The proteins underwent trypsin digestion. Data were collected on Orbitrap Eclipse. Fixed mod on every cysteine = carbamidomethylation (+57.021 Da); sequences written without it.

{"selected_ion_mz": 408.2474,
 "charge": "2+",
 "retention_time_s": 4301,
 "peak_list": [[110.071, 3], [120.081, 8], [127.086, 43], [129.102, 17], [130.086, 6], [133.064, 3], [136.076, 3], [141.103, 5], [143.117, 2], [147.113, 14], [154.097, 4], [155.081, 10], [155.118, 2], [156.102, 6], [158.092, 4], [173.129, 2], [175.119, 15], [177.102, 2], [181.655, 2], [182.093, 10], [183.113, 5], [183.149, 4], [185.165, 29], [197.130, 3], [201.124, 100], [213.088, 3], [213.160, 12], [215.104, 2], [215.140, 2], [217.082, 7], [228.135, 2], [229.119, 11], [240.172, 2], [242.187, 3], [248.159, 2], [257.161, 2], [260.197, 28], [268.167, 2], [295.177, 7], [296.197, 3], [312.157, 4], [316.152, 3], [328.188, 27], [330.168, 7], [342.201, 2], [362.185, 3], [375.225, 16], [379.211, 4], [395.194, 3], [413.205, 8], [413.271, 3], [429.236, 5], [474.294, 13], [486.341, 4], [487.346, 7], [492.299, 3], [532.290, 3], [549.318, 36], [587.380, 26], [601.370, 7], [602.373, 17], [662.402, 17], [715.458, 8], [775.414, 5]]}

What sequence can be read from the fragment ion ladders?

The 2+ precursor at m/z 408.2474 corresponds to a neutral mass of 814.480 Da.

Series: y; read from: C-terminus; start: water plus a proton (19.018):
y1 147.113: +128.095 = K
y2 260.197: +113.084 = L/I
y3 375.225: +115.028 = D
y4 474.294: +99.069 = V
y5 587.380: +113.086 = L/I
From the final y ion to the whole peptide (MH+): 228.11 = a gap that may be D + L/I, or E + V, or M + P (this step gives no order)

b series read N-terminus first; origin at a proton (1.007):
b2 229.119: +228.112 = a gap that may be D + L/I, or E + V, or M + P (this step gives no order)
b3 342.201: +113.082 = L/I

The steps fix <gap 228.112>LVDLK, where a mass stands for residues that they leave open. Read L as L or I.

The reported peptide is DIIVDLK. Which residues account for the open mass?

- DI: calculated 228.111, observed 228.112
The whole peptide comes to 814.480 Da, against 814.480 measured.

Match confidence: 99%
Peak assignments:
m/z 147.113: y1+
m/z 260.197: y2+
m/z 375.225: y3+
m/z 474.294: y4+
m/z 587.380: y5+
m/z 229.119: b2+
m/z 342.201: b3+
m/z 129.102: y1-H2O+
m/z 130.086: y1-NH3+
m/z 242.187: y2-H2O+
m/z 201.124: a2+
m/z 328.188: internal IVD
Probably mixed in: GPLGLGFR (2+, m/z 408.74): b2+ 155.081, y1+ 175.119, b3+ 268.167, y3+ 379.211, y5+ 549.318, y6+ 662.402